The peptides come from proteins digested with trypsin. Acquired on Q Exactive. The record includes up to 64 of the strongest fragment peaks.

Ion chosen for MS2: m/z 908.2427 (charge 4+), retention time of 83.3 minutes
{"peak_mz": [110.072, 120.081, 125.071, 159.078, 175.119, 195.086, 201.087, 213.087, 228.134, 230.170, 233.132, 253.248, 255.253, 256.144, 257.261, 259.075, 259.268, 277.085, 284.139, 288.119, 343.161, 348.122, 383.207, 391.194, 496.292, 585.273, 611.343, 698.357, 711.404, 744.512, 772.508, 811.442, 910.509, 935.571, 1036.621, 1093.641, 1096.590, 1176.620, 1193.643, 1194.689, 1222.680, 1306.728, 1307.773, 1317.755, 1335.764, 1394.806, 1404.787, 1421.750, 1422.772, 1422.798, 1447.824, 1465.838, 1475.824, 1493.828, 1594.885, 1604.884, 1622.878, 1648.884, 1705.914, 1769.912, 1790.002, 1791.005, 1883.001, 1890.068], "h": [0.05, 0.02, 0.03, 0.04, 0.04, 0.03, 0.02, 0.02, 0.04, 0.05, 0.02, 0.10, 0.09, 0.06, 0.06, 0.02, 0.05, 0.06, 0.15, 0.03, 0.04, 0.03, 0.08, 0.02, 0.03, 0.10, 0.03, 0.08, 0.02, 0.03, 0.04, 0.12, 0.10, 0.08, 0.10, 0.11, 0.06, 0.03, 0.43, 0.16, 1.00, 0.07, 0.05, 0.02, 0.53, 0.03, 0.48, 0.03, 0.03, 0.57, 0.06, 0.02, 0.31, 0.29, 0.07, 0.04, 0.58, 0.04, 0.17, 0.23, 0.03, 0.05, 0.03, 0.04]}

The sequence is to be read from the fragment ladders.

Given a precursor m/z of 908.2427 and a charge of 4+, the neutral mass equals 3628.942 Da.

Start at 19.018 (water plus a proton) and follow the y series from the C-terminus:
y1 175.119: +156.101 = R
y3 391.194: +216.075 = possibly C + L/I, or D + T, or E + S
y5 585.273: +194.079 = possibly G + H
y6 698.357: +113.084 = L/I
y7 811.442: +113.085 = L/I
y8 910.509: +99.067 = V
y9 1096.590: +186.081 = W
y10 1193.643: +97.053 = P
y11 1306.728: +113.085 = L/I
y12 1421.750: +115.022 = D
y14 1648.884: +227.134 = possibly A + R, or L/I + N, or Q + V
Remaining mass between the last y ion and MH+: 1981.06 = a stretch that the mass alone does not identify

b series, reading in from the N-terminus, initial value a proton (1.007):
b? 772.508: +771.501 = a stretch that the mass alone does not identify
b? 935.571: +163.063 = Y
b? 1036.621: +101.050 = T
b? 1093.641: +57.020 = G
b? 1222.680: +129.039 = E
b? 1335.764: +113.084 = L/I
b? 1422.798: +87.034 = S
b? 1493.828: +71.030 = A
b? 1622.878: +129.050 = E
b? 1769.912: +147.034 = M(+15.99)
b? 1883.001: +113.089 = L/I

Joining the ladders at b 1883.001 and y 1648.884: 99.07 = V

Together the steps give <771.501>YTGELSAEM(+15.99)LV<227.134>DLPWVLL<194.079><216.075>R, with each open stretch written as its mass. Read L as L or I.

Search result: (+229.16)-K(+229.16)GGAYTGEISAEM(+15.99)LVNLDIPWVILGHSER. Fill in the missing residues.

(+229.16)-K(+229.16)GGA accounts for the 771.501 gap (calc. 771.501).
NL accounts for the 227.134 gap (calc. 227.127).
GH accounts for the 194.079 gap (calc. 194.080).
SE accounts for the 216.075 gap (calc. 216.075).
Calculated mass 3628.933 Da; observed 3628.942 Da.

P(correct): 99%
Peak labels: 175.119 [y1]; 391.194 [y3]; 585.273 [y5]; 698.357 [y6]; 811.442 [y7]; 910.509 [y8]; 1096.590 [y9]; 1193.643 [y10]; 1306.728 [y11]; 1421.750 [y12]; 1648.884 [y14]; 772.508 [b4]; 935.571 [b5]; 1036.621 [b6]; 1093.641 [b7]; 1222.680 [b8]; 1335.764 [b9]; 1422.798 [b10]; 1493.828 [b11]; 1622.878 [b12]; 1769.912 [b13]; 1883.001 [b14]; 284.139 [y5-18^2]; 1176.620 [y10-17]; 1317.755 [b9-18]; 1404.787 [b10-18]; 1475.824 [b11-18]; 1705.914 [b13-64]; 744.512 [a4]; 1194.689 [a8]; 1307.773 [a9]; 1394.806 [a10]; 1465.838 [a11]; 1594.885 [a12]; 159.078 [int. TG]; 195.086 [int. GH]; 201.087 [int. AE]; 228.134 [int. NL]; 259.075 [int. EM(+15.99)-18]; 277.085 [int. EM(+15.99)]; 288.119 [int. TGE]; 343.161 [int. NLD]; 348.122 [int. AEM(+15.99)]; 383.207 [int. PWV]; 496.292 [int. IPWV]; 110.072 [H immonium]; 230.170 [tag ion]